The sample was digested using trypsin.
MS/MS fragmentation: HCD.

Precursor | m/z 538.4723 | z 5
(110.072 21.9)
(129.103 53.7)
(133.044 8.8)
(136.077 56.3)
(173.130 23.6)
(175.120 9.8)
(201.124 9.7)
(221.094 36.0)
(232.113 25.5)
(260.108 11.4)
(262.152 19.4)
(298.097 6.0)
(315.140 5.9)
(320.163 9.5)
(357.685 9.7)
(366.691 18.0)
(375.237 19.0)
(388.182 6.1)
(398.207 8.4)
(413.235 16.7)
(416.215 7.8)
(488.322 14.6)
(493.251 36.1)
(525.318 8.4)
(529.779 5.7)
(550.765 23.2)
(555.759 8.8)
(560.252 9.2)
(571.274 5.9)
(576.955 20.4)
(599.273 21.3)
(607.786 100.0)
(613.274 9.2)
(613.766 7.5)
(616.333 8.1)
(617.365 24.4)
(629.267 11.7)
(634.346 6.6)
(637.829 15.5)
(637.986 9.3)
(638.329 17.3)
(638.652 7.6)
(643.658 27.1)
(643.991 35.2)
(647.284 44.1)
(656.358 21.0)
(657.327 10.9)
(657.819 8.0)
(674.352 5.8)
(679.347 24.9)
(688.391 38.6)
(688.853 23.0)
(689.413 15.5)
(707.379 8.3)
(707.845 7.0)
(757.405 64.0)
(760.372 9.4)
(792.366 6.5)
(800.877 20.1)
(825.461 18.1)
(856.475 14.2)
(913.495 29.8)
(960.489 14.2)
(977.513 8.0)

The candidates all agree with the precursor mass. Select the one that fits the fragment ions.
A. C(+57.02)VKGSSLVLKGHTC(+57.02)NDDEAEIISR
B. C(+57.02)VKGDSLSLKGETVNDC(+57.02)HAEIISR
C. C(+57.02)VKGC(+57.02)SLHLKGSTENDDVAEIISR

Option B, C(+57.02)VKGDSLSLKGETVNDC(+57.02)HAEIISR.

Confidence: 0.99
Interpreted peaks: 110.072 (imm. H); 133.044 (a1); 173.130 (internal SL-28); 175.120 (y1); 201.124 (internal SL); 232.113 (a2); 260.108 (b2); 262.152 (y2); 298.097 (internal C(+57.02)H); 315.140 (b6-18^2); 375.237 (y3); 388.182 (internal KGDS); 413.235 (y7^2); 416.215 (internal KGET); 488.322 (y4); 493.251 (y8^2); 550.765 (y9^2); 560.252 (b5); 576.955 (y15^3); 599.273 (y10-17^2); 607.786 (y10^2); 617.365 (y5); 637.829 (b12^2); 638.329 (b12^2 M+1); 643.658 (y17^3); 643.991 (y17^3 M+1); 647.284 (b6); 657.327 (y11^2); 679.347 (b13-18^2); 707.845 (y12^2); 760.372 (b7); 792.366 (y14-17^2); 800.877 (y14^2); 825.461 (y7); 960.489 (b9)